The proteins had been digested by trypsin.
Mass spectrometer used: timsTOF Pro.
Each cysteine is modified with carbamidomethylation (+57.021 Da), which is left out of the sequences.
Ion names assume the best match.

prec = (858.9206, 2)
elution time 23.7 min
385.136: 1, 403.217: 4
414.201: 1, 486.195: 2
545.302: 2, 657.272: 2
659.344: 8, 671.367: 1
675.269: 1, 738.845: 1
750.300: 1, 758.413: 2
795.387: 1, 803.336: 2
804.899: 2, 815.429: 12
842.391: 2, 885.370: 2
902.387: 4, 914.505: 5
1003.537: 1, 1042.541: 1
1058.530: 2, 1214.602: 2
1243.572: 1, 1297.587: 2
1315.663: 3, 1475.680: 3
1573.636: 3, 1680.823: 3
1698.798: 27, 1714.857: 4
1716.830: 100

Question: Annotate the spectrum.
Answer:
486.195 b4-NH3
545.302 y5
657.272 b6-H2O
659.344 y6
675.269 b6
758.413 y7
803.336 b7
815.429 y8
885.370 b8-NH3
902.387 b8
914.505 y9
1214.602 y12
1243.572 b12
1297.587 b13-NH3
1315.663 y13
1475.680 y14
1716.830 prec

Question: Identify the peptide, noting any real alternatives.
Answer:
- QLCTGDQVGVNAALDR (prob. 0.99)

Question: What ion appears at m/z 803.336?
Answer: You are looking at b7 at m/z 803.336, which corresponds to the first 7 residues (QLCTGDQ), charge 1+.

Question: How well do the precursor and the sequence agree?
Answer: The m/z calculates to 858.9203, so the error is +0.3 ppm.

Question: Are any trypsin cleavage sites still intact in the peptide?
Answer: Missed cleavages: none.

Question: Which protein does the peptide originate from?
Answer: Alpha-soluble NSF attachment protein (PDIGIT_LOCUS1619, A0A9W4U270), residues 210 to 225.